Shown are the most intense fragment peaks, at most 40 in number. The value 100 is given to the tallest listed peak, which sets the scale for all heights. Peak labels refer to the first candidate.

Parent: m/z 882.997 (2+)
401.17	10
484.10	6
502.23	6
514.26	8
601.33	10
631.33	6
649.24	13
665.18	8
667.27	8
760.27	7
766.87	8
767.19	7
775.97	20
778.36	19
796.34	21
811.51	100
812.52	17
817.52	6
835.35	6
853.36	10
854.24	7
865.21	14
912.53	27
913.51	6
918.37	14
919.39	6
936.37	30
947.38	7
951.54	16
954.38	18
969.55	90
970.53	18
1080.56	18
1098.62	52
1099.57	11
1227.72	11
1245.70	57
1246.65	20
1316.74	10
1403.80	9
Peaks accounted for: 401.17 is y3 +ILR | 514.26 is y4 +I | 601.33 is y5 +S | 811.51 is y7 +PL | 912.53 is y8 +T | 969.55 is y9 +G | 1098.62 is y10 +E | 1245.70 is y11 +F | 1316.74 is y12 +A | 1403.80 is y13 +S | 775.97 is y14²⁺ +F | 667.27 is b6 | 796.34 is b7 +E | 853.36 is b8 +G | 954.38 is b9 +T | 951.54 is y9-H2O | 1080.56 is y10-H2O | 1227.72 is y11-H2O | 766.87 is y14-H2O²⁺ | 817.52 is y15-H2O²⁺ | 502.23 is b5-H2O | 649.24 is b6-H2O | 778.36 is b7-H2O | 835.35 is b8-H2O | 936.37 is b9-H2O | 812.52 is y7 isotope | 913.51 is y8 isotope | 970.53 is y9 isotope | 1099.57 is y10 isotope | 1246.65 is y11 isotope
Rank 1: ITFSAFEGTPLSIILR 99%
PTMs: none; Molecular formula: C83H133N19O23; Matched intensity: 89%; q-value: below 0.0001; Residues the ladder does not order: I1-T2, P10-L11, I14-R16

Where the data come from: The material is from Rhizobium cf. leguminosarum. Recorded for this sample: material: whole cell lysate; treatment: sulfoquinovose. enzyme=trypsin. Note that the data were acquired on LTQ Orbitrap Elite with CID fragmentation. Fragment tolerance: 0.5 m/z.